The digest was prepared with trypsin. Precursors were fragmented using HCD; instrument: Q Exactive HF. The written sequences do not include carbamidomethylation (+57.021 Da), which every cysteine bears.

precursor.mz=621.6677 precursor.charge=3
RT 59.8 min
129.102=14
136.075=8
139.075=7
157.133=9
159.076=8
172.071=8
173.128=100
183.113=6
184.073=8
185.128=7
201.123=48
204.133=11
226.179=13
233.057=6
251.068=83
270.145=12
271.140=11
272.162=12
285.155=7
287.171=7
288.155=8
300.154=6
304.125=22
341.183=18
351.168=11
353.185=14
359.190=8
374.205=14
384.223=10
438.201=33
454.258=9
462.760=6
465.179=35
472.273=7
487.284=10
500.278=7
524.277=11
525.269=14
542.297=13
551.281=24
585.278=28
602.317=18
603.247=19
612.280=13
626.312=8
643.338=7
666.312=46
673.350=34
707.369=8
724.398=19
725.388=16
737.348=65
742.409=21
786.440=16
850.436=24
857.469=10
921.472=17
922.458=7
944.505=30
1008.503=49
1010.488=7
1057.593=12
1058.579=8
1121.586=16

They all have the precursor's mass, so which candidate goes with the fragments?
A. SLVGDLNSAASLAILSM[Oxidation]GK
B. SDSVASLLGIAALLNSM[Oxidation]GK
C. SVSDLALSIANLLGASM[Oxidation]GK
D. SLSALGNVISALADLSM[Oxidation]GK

Candidate D, SLSALGNVISALADLSM[Oxidation]GK. Matched b and y ion counts: 5 for A, 3 for B, 3 for C and 16 for D.

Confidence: very strong, 99%
Peak annotations: 204.133: y2; 351.168: y3; 438.201: y4; 551.281: y5; 666.312: y6; 737.348: y7; 850.436: y8; 921.472: y9; 1008.503: y10; 1121.586: y11; 201.123: b2; 288.155: b3; 359.190: b4; 472.273: b5; 643.338: b7; 742.409: b8; 129.102: y1-H2O; 287.171: y3-CH4SO; 374.205: y4-CH4SO; 487.284: y5-CH4SO; 673.350: y7-CH4SO; 857.469: y9-CH4SO; 944.505: y10-CH4SO; 1057.593: y11-CH4SO; 602.317: y12-NH3 2+; 183.113: b2-H2O; 270.145: b3-H2O; 341.183: b4-H2O; 454.258: b5-H2O; 626.312: b7-NH3; 724.398: b8-H2O; 725.388: b8-NH3; 173.128: a2; 157.133: internal AL-CO; 159.076: internal SA; 172.071: internal GN; 185.128: internal AL; 271.140: internal GNV; 272.162: internal LSA; 285.155: internal LGN; 300.154: internal LAD; 384.223: internal LGNV